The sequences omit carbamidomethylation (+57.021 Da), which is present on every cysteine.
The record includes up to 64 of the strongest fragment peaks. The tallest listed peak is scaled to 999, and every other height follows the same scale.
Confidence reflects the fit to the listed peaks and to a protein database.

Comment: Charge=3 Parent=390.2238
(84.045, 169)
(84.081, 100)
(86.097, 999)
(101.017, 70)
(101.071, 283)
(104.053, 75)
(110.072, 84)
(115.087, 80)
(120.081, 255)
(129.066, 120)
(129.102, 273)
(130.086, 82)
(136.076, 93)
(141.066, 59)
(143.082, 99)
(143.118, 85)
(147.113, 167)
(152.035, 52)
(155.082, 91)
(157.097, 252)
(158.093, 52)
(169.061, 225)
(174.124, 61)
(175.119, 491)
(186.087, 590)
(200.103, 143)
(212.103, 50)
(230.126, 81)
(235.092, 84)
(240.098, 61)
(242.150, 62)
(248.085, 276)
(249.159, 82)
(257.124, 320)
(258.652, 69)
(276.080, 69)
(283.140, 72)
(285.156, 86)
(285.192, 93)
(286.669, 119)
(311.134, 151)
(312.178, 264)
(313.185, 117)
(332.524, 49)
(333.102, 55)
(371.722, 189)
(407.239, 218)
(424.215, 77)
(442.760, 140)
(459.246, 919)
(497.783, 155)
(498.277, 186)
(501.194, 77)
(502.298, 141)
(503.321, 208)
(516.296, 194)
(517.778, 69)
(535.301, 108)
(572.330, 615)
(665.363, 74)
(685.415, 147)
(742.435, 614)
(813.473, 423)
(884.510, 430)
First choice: VGQAAGLIFHR
Certainty: 99%
Other possibilities: nothing close
Modifications: none; Theoretical neutral mass: 1167.6513 Da; Precursor mass error: -1.5 ppm; Cleavages seen: 10 of 10
Peak identities: 84.045 Imm-Q-NH3, 86.097 Imm-L/I, 101.071 Imm-Q, 110.072 Imm-H, 115.087 internal AA-CO, 120.081 Imm-F, 129.066 internal AG, 129.102 a2, 143.082 internal AA, 157.097 b2, 158.093 y1-NH3, 175.119 y1, 186.087 internal GQ, 200.103 internal QA, 230.126 y3^2, 242.150 internal AGL, 257.124 internal GQA, 285.156 b3, 286.669 y4^2, 312.178 y2, 313.185 internal AAGL, 371.722 y6^2, 407.239 y7^2, 442.760 y8^2, 459.246 y3, 498.277 y9-NH3^2, 535.301 y10^2, 572.330 y4, 685.415 y5, 742.435 y6, 813.473 y7, 884.510 y8

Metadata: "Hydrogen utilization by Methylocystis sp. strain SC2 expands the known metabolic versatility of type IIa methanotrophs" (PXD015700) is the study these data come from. Material from Methylocystis hydrogenophila was analysed. Sample details: strain: SC2; material: cells. The proteins were cleaved with trypsin. Acquired on Q Exactive.